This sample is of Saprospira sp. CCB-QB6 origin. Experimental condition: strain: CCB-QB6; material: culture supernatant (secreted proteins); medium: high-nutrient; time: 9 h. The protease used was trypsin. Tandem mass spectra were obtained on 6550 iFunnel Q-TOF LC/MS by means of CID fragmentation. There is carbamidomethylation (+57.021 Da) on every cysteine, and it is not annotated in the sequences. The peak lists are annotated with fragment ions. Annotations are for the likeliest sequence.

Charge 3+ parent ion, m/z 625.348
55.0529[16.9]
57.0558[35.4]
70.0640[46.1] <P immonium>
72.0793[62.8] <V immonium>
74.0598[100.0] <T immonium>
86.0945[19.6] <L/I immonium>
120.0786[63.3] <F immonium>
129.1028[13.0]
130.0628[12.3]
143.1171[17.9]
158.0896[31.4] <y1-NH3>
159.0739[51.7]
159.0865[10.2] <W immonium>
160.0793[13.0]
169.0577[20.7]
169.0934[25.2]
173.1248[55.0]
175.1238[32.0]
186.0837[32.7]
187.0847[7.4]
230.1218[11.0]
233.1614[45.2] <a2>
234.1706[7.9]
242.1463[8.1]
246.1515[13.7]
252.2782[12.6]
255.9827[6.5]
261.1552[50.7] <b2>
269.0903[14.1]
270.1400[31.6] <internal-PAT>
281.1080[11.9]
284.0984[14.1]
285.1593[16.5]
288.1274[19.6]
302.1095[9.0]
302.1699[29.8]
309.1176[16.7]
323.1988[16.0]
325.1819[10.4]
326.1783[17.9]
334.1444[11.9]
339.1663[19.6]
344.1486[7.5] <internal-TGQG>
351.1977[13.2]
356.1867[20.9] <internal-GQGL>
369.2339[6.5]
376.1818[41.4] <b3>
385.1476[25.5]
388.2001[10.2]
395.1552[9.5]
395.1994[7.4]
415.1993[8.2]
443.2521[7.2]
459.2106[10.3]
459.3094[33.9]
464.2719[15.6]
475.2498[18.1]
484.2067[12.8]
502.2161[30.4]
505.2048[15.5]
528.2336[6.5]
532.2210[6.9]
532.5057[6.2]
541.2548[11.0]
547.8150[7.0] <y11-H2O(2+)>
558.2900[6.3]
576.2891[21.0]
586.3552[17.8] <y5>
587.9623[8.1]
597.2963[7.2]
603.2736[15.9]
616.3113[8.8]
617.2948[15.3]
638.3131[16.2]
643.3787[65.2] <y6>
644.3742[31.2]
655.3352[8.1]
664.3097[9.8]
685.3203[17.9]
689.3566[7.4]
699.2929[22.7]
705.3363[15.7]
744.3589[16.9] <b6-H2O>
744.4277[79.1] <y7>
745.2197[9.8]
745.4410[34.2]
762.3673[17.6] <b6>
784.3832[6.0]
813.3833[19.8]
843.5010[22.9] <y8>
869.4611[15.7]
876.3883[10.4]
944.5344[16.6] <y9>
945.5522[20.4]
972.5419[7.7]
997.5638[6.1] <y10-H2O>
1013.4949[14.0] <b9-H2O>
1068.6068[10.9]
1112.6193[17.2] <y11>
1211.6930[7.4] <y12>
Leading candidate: FIDWTVPATVTGQGLIR
Confidence: possible, 50%
Other possibilities: FIDWTVPTAVTGQGLIR, possible, 50%
Different peptides fit this precursor.